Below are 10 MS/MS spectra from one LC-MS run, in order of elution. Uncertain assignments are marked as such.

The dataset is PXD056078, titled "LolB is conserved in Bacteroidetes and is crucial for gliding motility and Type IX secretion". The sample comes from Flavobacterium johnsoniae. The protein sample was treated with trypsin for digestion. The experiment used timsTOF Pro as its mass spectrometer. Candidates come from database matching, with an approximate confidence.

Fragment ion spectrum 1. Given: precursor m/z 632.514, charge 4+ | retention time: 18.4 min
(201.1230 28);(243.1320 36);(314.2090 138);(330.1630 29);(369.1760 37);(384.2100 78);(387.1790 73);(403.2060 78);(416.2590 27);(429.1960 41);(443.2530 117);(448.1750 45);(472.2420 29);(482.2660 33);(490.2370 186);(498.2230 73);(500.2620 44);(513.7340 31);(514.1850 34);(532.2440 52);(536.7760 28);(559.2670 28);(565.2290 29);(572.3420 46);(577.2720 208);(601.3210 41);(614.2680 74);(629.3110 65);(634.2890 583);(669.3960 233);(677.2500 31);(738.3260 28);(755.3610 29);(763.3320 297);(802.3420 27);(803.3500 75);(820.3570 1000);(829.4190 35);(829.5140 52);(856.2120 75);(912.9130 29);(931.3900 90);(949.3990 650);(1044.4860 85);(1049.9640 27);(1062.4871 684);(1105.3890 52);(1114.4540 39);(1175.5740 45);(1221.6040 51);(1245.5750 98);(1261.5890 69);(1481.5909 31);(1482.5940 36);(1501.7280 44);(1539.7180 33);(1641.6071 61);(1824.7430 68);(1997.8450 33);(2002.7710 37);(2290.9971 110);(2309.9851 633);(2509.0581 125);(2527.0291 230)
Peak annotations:
572.34: y_6
669.40: y_7 +P
829.42: y_8 +C[+57.0215]
536.78: y_10++ +DK
1501.73: y_14
912.91: y_17++ +D[+37.9469]GI
738.33: y_21+++
2309.99: y_22 +P
856.21: b_8
Best match: GC[+57.0215]PDTDGDGIADKDDKC[+57.0215]PTVAGPK plus a calcium ion in place of two protons (+37.947 Da), site not determined
Reliability: 40%

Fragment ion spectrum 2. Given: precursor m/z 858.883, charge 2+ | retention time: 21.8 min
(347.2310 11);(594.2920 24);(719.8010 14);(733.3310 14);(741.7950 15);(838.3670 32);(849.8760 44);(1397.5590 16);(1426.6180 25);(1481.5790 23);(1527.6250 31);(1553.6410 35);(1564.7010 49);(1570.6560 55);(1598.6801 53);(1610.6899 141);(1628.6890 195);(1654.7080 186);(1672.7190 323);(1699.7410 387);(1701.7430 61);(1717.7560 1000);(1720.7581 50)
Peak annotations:
347.23: y_3 +TVK
594.29: y_5 +SC[+57.0215]
1570.66: b_13
1553.64: b_13-NH3
849.88: precursor-H2O++
Best match: QKETQDLLNSC[+57.0215]TVK with an iron(III) ion in place of three protons (+52.911 Da); the site is not settled
Reliability: 40%

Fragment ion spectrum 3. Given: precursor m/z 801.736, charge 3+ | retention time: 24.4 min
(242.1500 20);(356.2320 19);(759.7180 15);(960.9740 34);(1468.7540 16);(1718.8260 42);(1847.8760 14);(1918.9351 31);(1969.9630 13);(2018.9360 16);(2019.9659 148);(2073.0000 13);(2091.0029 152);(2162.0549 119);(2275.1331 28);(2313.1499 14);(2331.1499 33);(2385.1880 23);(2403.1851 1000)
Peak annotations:
1468.75: y_12
1718.83: y_14 +SY
1847.88: y_15 +E
1918.94: y_16 +A
2019.97: y_17 +T
2091.00: y_18 +A
2162.05: y_19 +A
2275.13: y_20 +L
242.15: b_3 +AGL
2073.00: y_18-H2O
2403.19: precursor
Best match: AGLAATAESYK[+57.0215]QHNQDLINSSK
Reliability: 15%
Could also be: AGLAATAESYKQH[+57.0215]NQDLINSSK (15%)

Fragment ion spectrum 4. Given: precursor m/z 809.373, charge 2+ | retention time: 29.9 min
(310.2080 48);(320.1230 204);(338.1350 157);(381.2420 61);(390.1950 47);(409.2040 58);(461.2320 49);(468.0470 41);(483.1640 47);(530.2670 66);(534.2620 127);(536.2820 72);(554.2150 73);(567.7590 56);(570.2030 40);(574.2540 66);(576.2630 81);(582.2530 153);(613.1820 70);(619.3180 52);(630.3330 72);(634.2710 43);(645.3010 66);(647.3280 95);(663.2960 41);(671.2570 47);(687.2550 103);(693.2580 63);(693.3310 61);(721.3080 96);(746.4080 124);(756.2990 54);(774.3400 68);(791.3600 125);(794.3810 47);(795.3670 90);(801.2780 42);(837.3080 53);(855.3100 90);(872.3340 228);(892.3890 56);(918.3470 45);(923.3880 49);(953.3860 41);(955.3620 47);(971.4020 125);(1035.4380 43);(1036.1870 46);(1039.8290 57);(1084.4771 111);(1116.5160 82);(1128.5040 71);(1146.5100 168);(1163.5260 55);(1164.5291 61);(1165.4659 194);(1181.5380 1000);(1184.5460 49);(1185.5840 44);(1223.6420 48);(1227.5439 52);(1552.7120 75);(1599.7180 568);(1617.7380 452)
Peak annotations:
390.20: y_3 +ENK
461.23: y_4 +A
687.26: y_6 +D[+23.9581]S
872.33: y_8 +AN
971.40: y_9 +V
1084.48: y_10 +L
1181.54: y_11 +P
338.14: b_3 +SSY
534.26: b_5 +VP
647.33: b_6 +L
746.41: b_7 +V
530.27: y_5-H2O
855.31: y_8-NH3
953.39: y_9-H2O
1163.53: y_11-H2O
1164.53: y_11-NH3
320.12: b_3-H2O
1617.74: precursor
Best match: SSYVPLVANDSAENK + an aluminium ion in place of three protons (+23.958 Da) (site open)
Reliability: 90%
From protein: Chemotaxis protein MotB (SAMN05444388_11065, A0A1M5SNU0)
Organism: Flavobacterium johnsoniae

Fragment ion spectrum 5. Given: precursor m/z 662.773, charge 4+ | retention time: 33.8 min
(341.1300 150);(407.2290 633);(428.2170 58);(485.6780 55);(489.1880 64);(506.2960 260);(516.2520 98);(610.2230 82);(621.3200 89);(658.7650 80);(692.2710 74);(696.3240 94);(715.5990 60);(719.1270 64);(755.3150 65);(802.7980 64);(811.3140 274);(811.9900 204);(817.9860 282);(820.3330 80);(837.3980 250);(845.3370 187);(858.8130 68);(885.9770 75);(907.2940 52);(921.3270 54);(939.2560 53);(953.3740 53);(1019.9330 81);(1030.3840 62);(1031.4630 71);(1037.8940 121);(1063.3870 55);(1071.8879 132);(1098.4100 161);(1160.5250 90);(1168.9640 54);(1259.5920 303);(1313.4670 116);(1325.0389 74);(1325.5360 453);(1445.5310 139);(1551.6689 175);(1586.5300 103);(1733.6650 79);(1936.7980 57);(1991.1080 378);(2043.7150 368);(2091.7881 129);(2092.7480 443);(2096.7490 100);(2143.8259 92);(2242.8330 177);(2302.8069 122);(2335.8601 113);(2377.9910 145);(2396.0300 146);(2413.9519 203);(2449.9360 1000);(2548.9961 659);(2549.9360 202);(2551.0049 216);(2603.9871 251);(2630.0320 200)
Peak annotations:
407.23: y_3 +PYK
506.30: y_4 +V
621.32: y_5 +D
837.40: y_7 +TD
1031.46: y_9 +GH
516.25: y_9++
1160.53: y_10 +E
1259.59: y_11 +V
1733.67: y_14 +E[+37.9469]C[+57.0215]M[+15.9949]
2449.94: y_20
2549.00: y_21 +V
428.22: b_4
1071.89: b_18++
858.81: y_14-NH3++
1037.89: y_17-H2O++
1063.39: b_18-NH3++
Best match: VVNDKPDFEC[+57.0215]M[+15.9949]VEGHTDDVPYK, carrying a calcium ion in place of two protons (+37.947 Da) at an undetermined site
Reliability: 85%
From protein: Chemotaxis protein MotB (SAMN05444388_11065, A0A1M5SNU0)
Organism: Flavobacterium johnsoniae

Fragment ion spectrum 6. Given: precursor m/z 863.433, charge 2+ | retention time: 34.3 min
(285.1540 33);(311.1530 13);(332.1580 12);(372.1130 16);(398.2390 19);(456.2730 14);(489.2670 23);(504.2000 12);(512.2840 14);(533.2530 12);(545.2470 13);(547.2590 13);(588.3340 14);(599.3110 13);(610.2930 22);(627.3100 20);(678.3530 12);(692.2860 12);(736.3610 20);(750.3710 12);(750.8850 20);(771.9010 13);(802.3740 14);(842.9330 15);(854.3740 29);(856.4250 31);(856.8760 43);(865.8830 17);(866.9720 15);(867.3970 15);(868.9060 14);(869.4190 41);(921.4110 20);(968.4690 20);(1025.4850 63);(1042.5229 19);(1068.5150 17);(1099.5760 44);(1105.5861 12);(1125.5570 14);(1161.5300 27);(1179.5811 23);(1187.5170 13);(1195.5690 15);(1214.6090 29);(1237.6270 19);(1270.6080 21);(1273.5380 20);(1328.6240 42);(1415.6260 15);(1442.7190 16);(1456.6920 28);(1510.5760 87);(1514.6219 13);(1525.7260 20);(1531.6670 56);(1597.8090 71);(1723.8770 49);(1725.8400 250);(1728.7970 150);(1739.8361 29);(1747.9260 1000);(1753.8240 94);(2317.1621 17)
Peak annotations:
489.27: y_4
588.33: y_5 +V
1099.58: y_9
1214.61: y_10 +D
1328.62: y_11 +N
1597.81: y_14 +VGI
285.15: b_4
398.24: b_5 +I
512.28: b_6 +N
627.31: b_7 +D
610.29: b_7-NH3
599.31: a_7
Best match: GAVGINDPDIE[+57.0215]VNVEK
Reliability: 25%
Could also be: GAVGINDPD[+57.0215]IEVNVEK (15%)

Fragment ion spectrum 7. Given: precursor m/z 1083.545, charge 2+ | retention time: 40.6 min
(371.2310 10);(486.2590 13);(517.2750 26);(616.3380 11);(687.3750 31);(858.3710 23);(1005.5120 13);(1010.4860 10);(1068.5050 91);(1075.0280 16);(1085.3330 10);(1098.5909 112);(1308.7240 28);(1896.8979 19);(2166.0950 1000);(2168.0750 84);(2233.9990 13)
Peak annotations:
517.28: y_5
616.34: y_6 +V
687.38: y_7 +A
1098.59: y_12
1308.72: y_14 +PL
1896.90: y_20
1005.51: y_21++ +I
371.23: b_4
486.26: b_5 +D
858.37: b_9
1068.51: b_11 +PL
1075.03: precursor-NH3++
2166.10: precursor
Best match: GVITDS[-18.0106]DGMPLPGASVAVQGGQK
Reliability: 20%
Could also be: GVITDSD[-18.0106]GMPLPGASVAVQGGQK (15%)

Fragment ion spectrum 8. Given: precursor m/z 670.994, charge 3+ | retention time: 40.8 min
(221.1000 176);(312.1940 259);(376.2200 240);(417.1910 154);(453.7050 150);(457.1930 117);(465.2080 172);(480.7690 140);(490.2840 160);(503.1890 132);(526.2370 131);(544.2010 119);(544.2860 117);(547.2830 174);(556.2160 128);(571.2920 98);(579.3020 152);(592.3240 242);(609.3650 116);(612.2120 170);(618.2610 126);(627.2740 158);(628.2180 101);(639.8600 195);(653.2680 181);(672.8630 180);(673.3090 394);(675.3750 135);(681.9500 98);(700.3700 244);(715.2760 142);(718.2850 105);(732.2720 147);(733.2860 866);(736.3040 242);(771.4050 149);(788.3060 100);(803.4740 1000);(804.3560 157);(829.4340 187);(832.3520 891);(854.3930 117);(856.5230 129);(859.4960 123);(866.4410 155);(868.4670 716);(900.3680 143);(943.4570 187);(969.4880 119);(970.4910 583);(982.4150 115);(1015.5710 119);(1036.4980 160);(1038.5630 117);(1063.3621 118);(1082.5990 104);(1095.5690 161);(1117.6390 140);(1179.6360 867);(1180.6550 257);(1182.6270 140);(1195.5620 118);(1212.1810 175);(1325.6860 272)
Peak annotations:
544.29: y_4
700.37: y_6 +GV
771.41: y_7 +A
868.47: y_8 +P
969.49: y_9 +T
1082.60: y_10 +I
1179.64: y_11 +P
639.86: y_12++ +V
618.26: b_6
733.29: b_7 +D
832.35: b_8 +V
715.28: b_7-H2O
804.36: a_8
312.19: internal PIT
Best match: M[+15.9949]AQT[-18.0106]TSDVPITPAGVYSFK
Reliability: 10%
Could also be: M[+15.9949]AQTT[-18.0106]SDVPITPAGVYSFK (10%); M[+15.9949]AQTTS[-18.0106]DVPITPAGVYSFK (10%); M[+15.9949]AQTTSD[-18.0106]VPITPAGVYSFK (5%)

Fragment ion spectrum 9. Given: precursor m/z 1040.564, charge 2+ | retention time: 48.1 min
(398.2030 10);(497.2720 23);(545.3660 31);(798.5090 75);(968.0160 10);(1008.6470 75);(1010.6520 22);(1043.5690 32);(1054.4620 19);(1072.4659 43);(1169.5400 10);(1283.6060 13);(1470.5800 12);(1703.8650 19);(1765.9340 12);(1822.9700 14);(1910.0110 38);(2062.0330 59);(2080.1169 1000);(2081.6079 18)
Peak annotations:
545.37: y_5
798.51: y_8 +PGV
1008.65: y_10 +PL
1765.93: y_18
1822.97: y_19 +G
1910.01: y_20 +S
398.20: b_5
497.27: b_6 +V
1072.47: b_12
1169.54: b_13 +P
1054.46: b_12-H2O
2080.12: precursor
Best match: AVSGT[-18.0106]VSDNAGMPLPGVSVLVK
Reliability: 20%
Could also be: AVSGTVSD[-18.0106]NAGMPLPGVSVLVK (5%); AVSGTVS[-18.0106]DNAGMPLPGVSVLVK (5%)

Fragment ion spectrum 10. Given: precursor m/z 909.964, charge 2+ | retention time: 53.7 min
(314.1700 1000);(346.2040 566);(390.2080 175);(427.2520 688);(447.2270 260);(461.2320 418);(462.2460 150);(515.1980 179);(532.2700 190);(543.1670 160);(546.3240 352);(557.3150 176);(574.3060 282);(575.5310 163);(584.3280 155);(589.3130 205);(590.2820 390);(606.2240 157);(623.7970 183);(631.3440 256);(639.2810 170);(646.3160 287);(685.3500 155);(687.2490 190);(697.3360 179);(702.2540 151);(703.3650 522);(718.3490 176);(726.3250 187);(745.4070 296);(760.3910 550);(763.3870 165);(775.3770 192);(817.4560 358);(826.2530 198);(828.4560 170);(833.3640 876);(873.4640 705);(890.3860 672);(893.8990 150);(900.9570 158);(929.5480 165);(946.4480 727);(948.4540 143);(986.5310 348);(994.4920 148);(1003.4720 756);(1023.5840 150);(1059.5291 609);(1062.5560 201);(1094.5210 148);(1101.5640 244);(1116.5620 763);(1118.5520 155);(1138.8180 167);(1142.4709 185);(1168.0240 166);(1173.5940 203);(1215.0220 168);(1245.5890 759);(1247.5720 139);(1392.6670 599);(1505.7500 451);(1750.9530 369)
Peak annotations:
346.20: y_4
532.27: y_5 +E[+57.0215]
646.32: y_6 +N
890.39: y_8 +DE
1003.47: y_9 +I
1116.56: y_10 +L
1245.59: y_11 +E
1392.67: y_12 +F
1505.75: y_13 +L
314.17: b_3 +ALE
427.25: b_4 +L
703.37: b_6 +FE
929.55: b_8 +LI
1173.59: b_10 +DE
685.35: b_6-H2O
900.96: precursor-H2O++
Best match: ALELFELIDENE[+57.0215]AAGK
Reliability: 50%
Could also be: ALELFE[+57.0215]LIDENEAAGK (15%); ALELFELIDENEAAGK[+57.0215] (5%)